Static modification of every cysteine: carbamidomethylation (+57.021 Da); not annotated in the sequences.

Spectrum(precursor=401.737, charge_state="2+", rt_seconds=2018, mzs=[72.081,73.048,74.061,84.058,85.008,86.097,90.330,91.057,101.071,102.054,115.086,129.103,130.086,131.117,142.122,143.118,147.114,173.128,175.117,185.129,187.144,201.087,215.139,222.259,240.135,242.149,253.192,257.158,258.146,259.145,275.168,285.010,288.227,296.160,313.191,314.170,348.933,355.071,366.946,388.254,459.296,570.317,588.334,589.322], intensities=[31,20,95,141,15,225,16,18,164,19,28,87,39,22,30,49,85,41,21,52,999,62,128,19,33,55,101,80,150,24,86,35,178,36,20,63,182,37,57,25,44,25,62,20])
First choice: TLEALQK
P(correct): 0.50
Other candidates: TIEALQK (0.50)
Mass alone cannot separate the I and L versions.
Ions assigned, taking the likeliest candidate:
- 187.144: a2
- 86.097: imm. L/I
- 101.071: imm. Q
- 258.146: y2-NH3
- 215.139: b2
- 74.061: a1
- 129.103: y1-H2O
- 275.168: y2
- 147.114: y1
- 314.170: internal LEA
- 588.334: y5
- 201.087: internal EA
- 242.149: internal LQ
- 185.129: internal AL
- 459.296: y4
- 130.086: y1-NH3
- 296.160: internal LEA-H2O
- 388.254: y3
- 570.317: y5-H2O
- 102.054: imm. E

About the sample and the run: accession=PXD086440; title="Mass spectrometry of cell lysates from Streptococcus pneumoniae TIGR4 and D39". Species listed for the study: Streptococcus pneumoniae TIGR4 and Streptococcus pneumoniae D39. Cell lysates of Streptococcus pneumoniae strains TIGR4, a TIGR4 prp deletion mutant and D39 were fractionated by size-exclusion chromatography to identify an unknown protease. Protein bands from SDS-PAGE of the collected fractions were excised and identified by LC-MS/MS. Conditions of this sample: strain: TIGR4; genotype: wild type; material: cell lysate; extract: size-exclusion fractions 4-5, >10 kDa, SDS-PAGE band. The peptides come from proteins digested with trypsin. Mass spectrometer used: Q Exactive HF.